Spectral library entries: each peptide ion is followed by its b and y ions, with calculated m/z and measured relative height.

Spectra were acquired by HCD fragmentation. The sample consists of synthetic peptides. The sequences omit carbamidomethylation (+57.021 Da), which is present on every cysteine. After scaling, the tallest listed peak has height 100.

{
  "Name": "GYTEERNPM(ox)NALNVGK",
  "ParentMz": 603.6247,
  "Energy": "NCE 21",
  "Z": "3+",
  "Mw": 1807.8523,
  "peakList": [[204.134,3,"y2"],[221.092,18,"b2"],[303.203,1,"y3"],[322.140,10,"b3"],[358.208,1,"y7++"],[417.246,2,"y4"],[425.688,1,"b7++"],[451.182,2,"b4"],[474.215,1,"b8++"],[480.253,42,"y9++"],[530.330,6,"y5"],[537.274,2,"y10++"],[547.732,6,"b9++"],[580.225,1,"b5"],[601.367,5,"y6"],[604.754,2,"b10++"],[615.325,13,"y11++"],[640.272,6,"b11++"],[679.846,30,"y12++"],[696.814,2,"b12++"],[715.410,13,"y7"],[736.326,2,"b6"],[744.367,44,"y13++"],[753.836,1,"b13++"],[794.891,100,"y14++"],[803.370,2,"b14++"],[850.369,17,"b7"],[862.445,2,"y8"],[959.498,2,"y9"]]
}

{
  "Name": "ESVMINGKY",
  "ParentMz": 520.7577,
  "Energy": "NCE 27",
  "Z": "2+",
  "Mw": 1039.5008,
  "peakList": [[182.081,69,"y1"],[217.082,15,"b2"],[310.176,11,"y2"],[316.150,15,"b3"],[363.186,14,"y6++"],[367.198,29,"y3"],[481.241,100,"y4"],[594.325,82,"y5"],[725.365,87,"y6"],[824.433,27,"y7"],[859.434,13,"b8"]]
}

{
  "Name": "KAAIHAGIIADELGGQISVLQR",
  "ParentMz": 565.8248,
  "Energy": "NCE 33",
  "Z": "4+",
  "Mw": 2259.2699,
  "peakList": [[175.119,19,"y1"],[200.139,2,"b2"],[208.634,1,"y3++"],[217.131,4,"b7+++"],[258.169,1,"y4++"],[261.163,1,"b5++"],[271.176,1,"b3"],[296.682,1,"b6++"],[301.685,1,"y5++"],[303.178,11,"y2"],[325.193,3,"b7++"],[358.227,2,"y6++"],[381.735,10,"b8++"],[384.261,3,"b4"],[397.556,1,"b12+++"],[416.262,31,"y3"],[422.256,1,"y7++"],[435.250,2,"b13+++"],[438.277,11,"b9++"],[454.258,4,"b14+++"],[473.265,2,"b15+++"],[473.795,9,"b10++"],[479.277,1,"y9++"],[515.330,23,"y4"],[521.319,4,"b5"],[531.309,41,"b11++"],[592.357,3,"b6"],[595.830,69,"b12++"],[602.362,100,"y5"],[649.378,4,"b7"],[652.372,16,"b13++"],[653.374,6,"b20+++"],[680.883,10,"b14++"],[709.394,7,"b15++"],[715.446,34,"y6"],[762.462,8,"b8"],[773.423,12,"b16++"],[843.505,3,"y7"],[870.486,1,"y17++"],[873.481,1,"b18++"],[875.546,4,"b9"],[900.526,3,"y8"],[946.583,3,"b10"],[957.548,8,"y9"],[1061.610,3,"b11"],[1190.653,4,"b12"],[1303.737,1,"b13"]]
}

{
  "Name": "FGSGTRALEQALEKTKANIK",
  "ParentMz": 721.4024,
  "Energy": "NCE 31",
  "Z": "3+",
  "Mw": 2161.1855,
  "peakList": [[147.113,100,"y1"],[205.097,34,"b2"],[260.197,35,"y2"],[292.129,13,"b3"],[374.240,14,"y3"],[395.714,6,"b8++"],[401.761,34,"y7++"],[445.277,31,"y4"],[460.235,22,"b9++"],[466.282,15,"y8++"],[522.824,33,"y9++"],[524.265,79,"b10++"],[558.343,20,"y10++"],[559.783,73,"b11++"],[573.372,21,"y5"],[616.325,18,"b12++"],[622.372,18,"y11++"],[674.420,94,"y6"],[677.337,15,"b7"],[686.893,9,"y12++"],[790.421,27,"b8"],[795.418,24,"b15++"],[802.515,64,"y7"],[859.465,19,"b16++"],[894.984,15,"b17++"],[919.463,94,"b9"],[931.557,85,"y8"],[952.005,45,"b18++"],[979.555,20,"y18++"],[1008.066,33,"y19++"],[1008.547,82,"b19++"],[1044.641,49,"y9"],[1047.522,40,"b10"],[1115.678,22,"y10"],[1118.559,77,"b11"],[1231.643,32,"b12"],[1360.686,41,"b13"]]
}

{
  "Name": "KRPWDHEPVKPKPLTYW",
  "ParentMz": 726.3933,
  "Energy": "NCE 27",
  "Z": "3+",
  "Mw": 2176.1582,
  "peakList": [[205.097,36,"y1"],[285.203,7,"b2"],[368.160,24,"y2"],[410.714,22,"b6++"],[475.236,100,"b7++"],[516.797,3,"y8++"],[523.762,14,"b8++"],[573.296,15,"b9++"],[614.858,39,"y10++"],[637.344,16,"b10++"],[679.345,13,"y5"],[683.362,43,"b5"],[747.909,22,"y12++"],[749.917,8,"b12++"],[820.421,12,"b6"],[854.986,18,"b14++"],[904.493,24,"y7"],[905.510,41,"b15++"],[946.988,12,"y15++"],[949.464,42,"b7"],[987.041,20,"b16++"],[1032.588,8,"y8"],[1145.585,4,"b9"],[1228.709,19,"y10"]]
}

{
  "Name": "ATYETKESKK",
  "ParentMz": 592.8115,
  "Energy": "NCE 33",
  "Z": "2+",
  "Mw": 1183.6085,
  "peakList": [[147.113,63,"y1"],[173.092,37,"b2"],[275.208,13,"y2"],[362.240,26,"y3"],[491.282,19,"y4"],[506.769,73,"y8++"],[557.293,74,"y9++"],[619.377,22,"y5"],[720.425,86,"y6"],[823.383,16,"b7"],[849.468,91,"y7"],[1012.531,100,"y8"],[1038.510,9,"b9"]]
}

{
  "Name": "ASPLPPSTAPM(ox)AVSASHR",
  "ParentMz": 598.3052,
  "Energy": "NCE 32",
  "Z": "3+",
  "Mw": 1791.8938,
  "peakList": [[159.076,3,"b2"],[175.119,10,"y1"],[256.129,8,"b3"],[279.143,2,"y5++"],[328.677,3,"y6++"],[364.196,2,"y7++"],[369.213,4,"b4"],[399.210,5,"y3"],[470.247,6,"y4"],[486.240,14,"y9++"],[557.279,29,"y5"],[615.798,2,"y12++"],[656.347,7,"y6"],[664.325,13,"y13++"],[712.851,100,"y14++"],[727.385,8,"y7"],[874.420,2,"y8"],[971.473,10,"y9"]]
}

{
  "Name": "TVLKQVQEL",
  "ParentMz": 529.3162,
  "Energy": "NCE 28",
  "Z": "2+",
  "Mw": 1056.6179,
  "peakList": [[132.102,42,"y1"],[201.123,98,"b2"],[261.145,14,"y2"],[314.207,9,"b3"],[335.218,2,"b6++"],[389.203,9,"y3"],[399.248,13,"b7++"],[429.258,2,"y7++"],[442.302,3,"b4"],[463.769,18,"b8++"],[478.792,1,"y8++"],[488.271,2,"y4"],[570.361,16,"b5"],[616.330,5,"y5"],[669.429,36,"b6"],[744.425,28,"y6"],[797.488,35,"b7"],[857.509,100,"y7"],[926.531,26,"b8"],[956.578,2,"y8"]]
}

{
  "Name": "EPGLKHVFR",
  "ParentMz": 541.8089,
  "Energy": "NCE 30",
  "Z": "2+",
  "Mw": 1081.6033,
  "peakList": [[175.119,44,"y1"],[227.103,3,"b2"],[279.661,4,"y4++"],[322.187,22,"y2"],[343.708,4,"y5++"],[421.256,28,"y3"],[428.761,27,"y7++"],[477.288,90,"y8++"],[558.315,100,"y4"],[686.410,43,"y5"],[799.494,3,"y6"],[856.515,27,"y7"]]
}

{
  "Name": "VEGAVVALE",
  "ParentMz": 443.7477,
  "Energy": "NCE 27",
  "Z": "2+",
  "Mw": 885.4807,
  "peakList": [[148.060,100,"y1"],[229.118,11,"b2"],[261.145,31,"y2"],[357.177,19,"b4"],[456.245,19,"b5"],[555.314,14,"b6"],[626.351,25,"b7"]]
}